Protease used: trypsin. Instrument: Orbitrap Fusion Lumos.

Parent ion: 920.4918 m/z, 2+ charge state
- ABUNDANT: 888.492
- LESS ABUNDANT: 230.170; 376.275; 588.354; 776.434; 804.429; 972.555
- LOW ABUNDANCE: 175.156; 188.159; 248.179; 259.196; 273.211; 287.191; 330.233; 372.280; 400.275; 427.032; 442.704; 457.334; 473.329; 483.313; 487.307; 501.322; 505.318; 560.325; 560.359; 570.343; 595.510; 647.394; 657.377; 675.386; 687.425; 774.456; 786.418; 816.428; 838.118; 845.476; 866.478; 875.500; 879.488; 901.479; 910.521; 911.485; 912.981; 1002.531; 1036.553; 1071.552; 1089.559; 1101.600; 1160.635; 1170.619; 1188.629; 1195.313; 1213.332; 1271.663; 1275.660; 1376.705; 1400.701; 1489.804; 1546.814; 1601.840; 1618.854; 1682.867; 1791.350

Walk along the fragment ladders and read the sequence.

Precursor m/z 920.4918, charge 2+, neutral mass 1838.969 Da.

The y ions, taken from the C-terminus, build up from water plus a proton (19.018):
y1 376.275: +357.257 = K(+229.16)
y2 505.318: +129.043 = E
y ion 1036.553: +531.235 = residues left unassigned
Going from the last y ion to the whole peptide (MH+): 803.42 = residues left unassigned

b series, read from the N-terminus, starting from a proton (1.007):
b1 287.191: +286.184 = G with the terminal +229.16
b2 400.275: +113.084 = L/I
b3 501.322: +101.047 = T
b4 588.354: +87.032 = S
b5 675.386: +87.032 = S
b6 804.429: +129.043 = E
b7 901.479: +97.050 = P
b8 1002.531: +101.052 = T
b9 1089.559: +87.028 = S
b10 1188.629: +99.070 = V
Remaining mass between the last b ion and MH+ - H2O: 633.34 = residues left unassigned

Across the two ladders, b 1188.629 to the complement of y 505.318: 147.04 = M(+15.99)

Answer: the peptide is [TMT6plex]-GLTSSEPTSVM[Oxidation]EK[TMT6plex], with calculated mass 1838.970 Da. Note that the steps do not separate L from I.

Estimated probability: 0.99
Peak annotations:
376.28	y1
505.32	y2
1036.55	y7
287.19	b1
400.28	b2
501.32	b3
588.35	b4
675.39	b5
804.43	b6
901.48	b7
1002.53	b8
1089.56	b9
1188.63	b10
487.31	y2-H2O
687.43	y4-CH4SO
774.46	y5-CH4SO
875.50	y6-CH4SO
972.56	y7-CH4SO
1101.60	y8-CH4SO
1275.66	y10-CH4SO
1376.71	y11-CH4SO
483.31	b3-H2O
570.34	b4-H2O
657.38	b5-H2O
786.42	b6-H2O
1071.55	b9-H2O
1170.62	b10-H2O
1271.66	b11-CH4SO
1400.70	b12-CH4SO
259.20	a1
372.28	a2
473.33	a3
560.36	a4
647.39	a5
776.43	a6
1160.64	a10
888.49	precursor-CH4SO++
911.49	precursor-H2O++
230.17	whole tag